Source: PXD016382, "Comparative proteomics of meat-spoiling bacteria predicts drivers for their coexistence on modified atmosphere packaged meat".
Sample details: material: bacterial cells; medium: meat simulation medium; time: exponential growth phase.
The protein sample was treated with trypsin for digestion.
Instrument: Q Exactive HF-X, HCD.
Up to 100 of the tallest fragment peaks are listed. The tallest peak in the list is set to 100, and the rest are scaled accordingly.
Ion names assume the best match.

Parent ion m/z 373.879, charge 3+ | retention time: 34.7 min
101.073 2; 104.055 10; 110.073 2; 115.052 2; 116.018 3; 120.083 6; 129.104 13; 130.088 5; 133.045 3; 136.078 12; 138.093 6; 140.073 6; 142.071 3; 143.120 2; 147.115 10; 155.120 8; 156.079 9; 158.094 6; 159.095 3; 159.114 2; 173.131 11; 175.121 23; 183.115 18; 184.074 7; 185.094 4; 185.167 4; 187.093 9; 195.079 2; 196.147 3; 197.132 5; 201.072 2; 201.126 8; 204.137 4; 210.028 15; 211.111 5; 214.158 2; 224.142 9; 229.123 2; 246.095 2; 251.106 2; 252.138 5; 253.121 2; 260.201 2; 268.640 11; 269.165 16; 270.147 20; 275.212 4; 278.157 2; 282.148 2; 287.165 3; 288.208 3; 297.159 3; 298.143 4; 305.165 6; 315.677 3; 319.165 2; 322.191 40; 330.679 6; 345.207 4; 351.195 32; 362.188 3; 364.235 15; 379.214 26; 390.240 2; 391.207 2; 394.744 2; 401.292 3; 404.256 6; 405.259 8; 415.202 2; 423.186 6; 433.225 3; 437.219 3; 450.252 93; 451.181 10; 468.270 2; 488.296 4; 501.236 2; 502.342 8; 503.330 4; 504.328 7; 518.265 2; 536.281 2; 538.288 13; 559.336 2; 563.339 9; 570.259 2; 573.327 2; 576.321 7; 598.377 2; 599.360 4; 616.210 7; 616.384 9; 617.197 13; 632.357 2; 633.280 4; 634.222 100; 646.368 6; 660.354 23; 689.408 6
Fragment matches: y_1 +K 147.12 | y_2 +K 275.21 | y_3 +D 390.24 | y_4 +W 576.32 | y_5 +I 689.41 | y_5++ 345.21 | y_6++ +V 394.74 | y_1-H2O 129.10 | y_1-NH3 130.09 | imm. W 159.10
First choice: ETTVIWDKK
Certainty: fairly confident, 90%
Modified residues: none | Calculated mass: 1118.5972 Da | Share of listed intensity explained: 7% | Bonds covered: 6 of 8 | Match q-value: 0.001 | Precursor neutral mass: 1118.615 Da